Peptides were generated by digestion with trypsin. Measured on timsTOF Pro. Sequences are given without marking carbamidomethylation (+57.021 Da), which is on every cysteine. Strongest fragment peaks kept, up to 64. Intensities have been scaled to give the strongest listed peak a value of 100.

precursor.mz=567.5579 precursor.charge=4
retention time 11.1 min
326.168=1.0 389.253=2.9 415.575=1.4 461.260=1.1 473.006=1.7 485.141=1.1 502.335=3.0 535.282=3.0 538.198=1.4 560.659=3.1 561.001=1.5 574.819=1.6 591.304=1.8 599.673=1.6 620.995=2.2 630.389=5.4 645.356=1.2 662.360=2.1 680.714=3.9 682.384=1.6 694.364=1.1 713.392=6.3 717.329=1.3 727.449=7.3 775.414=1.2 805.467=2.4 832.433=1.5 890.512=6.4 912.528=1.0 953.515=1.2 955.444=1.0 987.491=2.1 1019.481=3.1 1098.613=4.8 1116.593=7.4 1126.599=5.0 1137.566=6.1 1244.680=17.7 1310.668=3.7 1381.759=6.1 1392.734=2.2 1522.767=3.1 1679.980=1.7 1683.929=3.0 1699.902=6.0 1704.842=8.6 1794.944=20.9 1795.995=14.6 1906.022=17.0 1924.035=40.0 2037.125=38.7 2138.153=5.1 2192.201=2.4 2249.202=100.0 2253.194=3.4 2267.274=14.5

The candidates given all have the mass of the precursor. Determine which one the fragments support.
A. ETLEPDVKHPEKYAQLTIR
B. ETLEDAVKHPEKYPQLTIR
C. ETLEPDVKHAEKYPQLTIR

ETLEDAVKHPEKYPQLTIR, option B.

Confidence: 0.99
Annotation:
1924.04 y16
2037.13 y17
1906.02 y16-H2O
727.45 y6
890.51 y7
713.39 y18+++
1381.76 y11
630.39 y5
2138.15 y18
560.66 y14+++
1522.77 b13-H2O
502.34 y4
389.25 y3
1679.98 y14
682.38 y11-H2O++
415.58 y10+++
953.52 y16-H2O++
461.26 y11+++
326.17 b3-H2O